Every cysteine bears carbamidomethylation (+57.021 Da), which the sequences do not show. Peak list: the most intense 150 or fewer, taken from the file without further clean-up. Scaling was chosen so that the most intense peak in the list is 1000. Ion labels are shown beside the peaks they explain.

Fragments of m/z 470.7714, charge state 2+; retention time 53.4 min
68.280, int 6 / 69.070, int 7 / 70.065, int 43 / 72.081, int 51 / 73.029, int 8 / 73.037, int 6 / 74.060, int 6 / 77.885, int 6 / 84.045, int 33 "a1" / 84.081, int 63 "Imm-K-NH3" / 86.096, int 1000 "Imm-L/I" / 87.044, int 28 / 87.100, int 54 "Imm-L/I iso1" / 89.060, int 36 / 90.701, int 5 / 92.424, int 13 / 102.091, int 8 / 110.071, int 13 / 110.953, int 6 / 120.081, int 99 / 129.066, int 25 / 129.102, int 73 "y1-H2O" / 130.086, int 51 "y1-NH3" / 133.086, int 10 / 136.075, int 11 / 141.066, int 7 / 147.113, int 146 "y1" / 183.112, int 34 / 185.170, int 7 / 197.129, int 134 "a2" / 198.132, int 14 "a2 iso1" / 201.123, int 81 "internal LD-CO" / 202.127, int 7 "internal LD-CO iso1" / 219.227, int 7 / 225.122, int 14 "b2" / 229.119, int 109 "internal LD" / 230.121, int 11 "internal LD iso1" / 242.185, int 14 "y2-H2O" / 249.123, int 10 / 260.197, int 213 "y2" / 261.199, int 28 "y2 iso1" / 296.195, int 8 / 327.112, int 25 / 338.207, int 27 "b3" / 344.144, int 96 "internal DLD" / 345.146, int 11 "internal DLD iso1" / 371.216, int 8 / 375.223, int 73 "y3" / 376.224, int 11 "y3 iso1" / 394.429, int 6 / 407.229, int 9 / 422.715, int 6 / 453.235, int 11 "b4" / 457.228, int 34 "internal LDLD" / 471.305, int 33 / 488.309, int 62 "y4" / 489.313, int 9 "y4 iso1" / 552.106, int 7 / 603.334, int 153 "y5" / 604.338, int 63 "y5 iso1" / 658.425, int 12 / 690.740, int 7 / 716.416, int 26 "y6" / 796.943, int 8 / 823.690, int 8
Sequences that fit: {"(-17.03)-QLLDLDIK": "secure, 99%"}
Theoretical neutral mass: 939.5277 Da; Precursor mass error: +0.6 ppm; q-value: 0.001; Species: Helicobacter pylori; Neutral mass: 939.528 Da; Order taken from the database: Q1-L2

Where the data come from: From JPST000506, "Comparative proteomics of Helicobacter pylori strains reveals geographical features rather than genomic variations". Conditions of this sample: organism: Helicobacter pylori. Enzymatic digestion was performed using trypsin.